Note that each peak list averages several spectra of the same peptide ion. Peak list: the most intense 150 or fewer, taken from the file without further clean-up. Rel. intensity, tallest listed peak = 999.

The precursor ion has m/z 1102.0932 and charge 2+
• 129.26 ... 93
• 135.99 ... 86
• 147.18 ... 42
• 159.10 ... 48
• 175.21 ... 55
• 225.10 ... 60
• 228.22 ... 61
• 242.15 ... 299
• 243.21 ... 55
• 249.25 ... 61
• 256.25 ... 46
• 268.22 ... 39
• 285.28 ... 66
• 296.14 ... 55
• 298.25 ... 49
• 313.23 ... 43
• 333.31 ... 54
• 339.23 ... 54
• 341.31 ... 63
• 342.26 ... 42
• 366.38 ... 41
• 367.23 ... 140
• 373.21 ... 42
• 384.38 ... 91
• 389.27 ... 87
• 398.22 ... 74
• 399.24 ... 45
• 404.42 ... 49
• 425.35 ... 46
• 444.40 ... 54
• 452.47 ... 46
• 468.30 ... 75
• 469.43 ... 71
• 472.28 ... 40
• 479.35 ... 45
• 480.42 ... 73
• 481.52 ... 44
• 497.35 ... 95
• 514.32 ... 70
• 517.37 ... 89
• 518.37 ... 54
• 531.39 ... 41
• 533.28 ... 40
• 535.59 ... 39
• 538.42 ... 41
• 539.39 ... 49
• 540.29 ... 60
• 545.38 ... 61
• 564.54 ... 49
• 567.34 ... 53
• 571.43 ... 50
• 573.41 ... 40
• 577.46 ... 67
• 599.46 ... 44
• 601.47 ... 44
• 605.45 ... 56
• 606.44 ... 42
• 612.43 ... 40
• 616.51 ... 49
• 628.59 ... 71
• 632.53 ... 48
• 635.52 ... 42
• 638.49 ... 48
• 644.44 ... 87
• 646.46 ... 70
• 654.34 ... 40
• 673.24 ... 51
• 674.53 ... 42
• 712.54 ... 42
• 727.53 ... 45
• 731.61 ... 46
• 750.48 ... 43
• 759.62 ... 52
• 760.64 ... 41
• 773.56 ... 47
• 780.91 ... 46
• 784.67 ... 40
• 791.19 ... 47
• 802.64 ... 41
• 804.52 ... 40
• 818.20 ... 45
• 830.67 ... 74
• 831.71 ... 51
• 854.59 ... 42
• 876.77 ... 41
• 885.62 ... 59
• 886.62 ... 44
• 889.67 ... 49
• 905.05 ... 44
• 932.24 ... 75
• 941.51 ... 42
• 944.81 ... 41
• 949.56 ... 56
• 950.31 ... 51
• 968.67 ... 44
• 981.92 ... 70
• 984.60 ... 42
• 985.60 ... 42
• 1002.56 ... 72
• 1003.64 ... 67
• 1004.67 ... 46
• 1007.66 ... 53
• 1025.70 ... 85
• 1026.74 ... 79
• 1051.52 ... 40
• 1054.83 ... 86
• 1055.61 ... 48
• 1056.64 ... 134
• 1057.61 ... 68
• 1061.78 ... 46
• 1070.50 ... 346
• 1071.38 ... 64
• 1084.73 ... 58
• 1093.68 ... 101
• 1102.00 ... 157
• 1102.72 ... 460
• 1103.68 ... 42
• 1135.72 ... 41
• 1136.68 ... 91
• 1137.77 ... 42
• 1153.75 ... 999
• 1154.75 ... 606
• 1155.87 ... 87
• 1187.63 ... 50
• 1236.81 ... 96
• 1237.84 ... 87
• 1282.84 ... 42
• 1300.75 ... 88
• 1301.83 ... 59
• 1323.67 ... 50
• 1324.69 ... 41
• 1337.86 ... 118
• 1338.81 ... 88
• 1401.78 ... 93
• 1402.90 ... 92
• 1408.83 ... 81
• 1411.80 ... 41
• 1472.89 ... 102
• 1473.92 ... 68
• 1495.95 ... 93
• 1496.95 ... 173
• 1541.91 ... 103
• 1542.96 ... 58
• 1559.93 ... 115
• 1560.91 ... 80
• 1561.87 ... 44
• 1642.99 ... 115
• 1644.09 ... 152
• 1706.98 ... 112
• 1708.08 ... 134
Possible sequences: {"IQVGVFSATM(ox)PPEALEITRK": "99%"}
Calculated mass: 2202.1718 Da; Share of listed intensity explained: 39%; Protein: Eukaryotic initiation factor 4A (Q41741); Position in protein: 211-230; Order taken from the database: I1-Q2, P12-E13, T18-R19
Assigned peaks: [(147.18, "y(1)"), (225.10, "b(2)-NH3"), (242.15, "b(2)"), (285.28, "y(2)-H2O"), (313.23, "a(3)"), (341.31, "b(3)"), (398.22, "b(4)"), (404.42, "y(3)"), (479.35, "b(5)-H2O"), (480.42, "b(5)-NH3"), (497.35, "b(5)"), (517.37, "y(4)"), (616.51, "a(6)"), (644.44, "b(6)"), (646.46, "y(5)"), (731.61, "b(7)"), (759.62, "y(6)"), (802.64, "b(8)"), (830.67, "y(7)"), (831.71, "y(7) iso1"), (885.62, "b(9)-H2O"), (1056.64, "y(9)"), (1057.61, "y(9) iso1"), (1135.72, "y(10)-H2O"), (1136.68, "y(10)-NH3"), (1137.77, "y(10)-NH3 iso1"), (1153.75, "y(10)"), (1154.75, "y(10) iso1"), (1282.84, "y(11)-H2O"), (1300.75, "y(11)"), (1301.83, "y(11) iso1"), (1401.78, "y(12)"), (1402.90, "y(12) iso1"), (1472.89, "y(13)"), (1473.92, "y(13) iso1"), (1541.91, "y(14)-H2O"), (1542.96, "y(14)-H2O iso1"), (1559.93, "y(14)"), (1560.91, "y(14) iso1"), (1706.98, "y(15)"), (1708.08, "y(15) iso1")]

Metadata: The sample is from Zea mays. Fragmentation: HCD. Fragment tolerance: 0.5 m/z.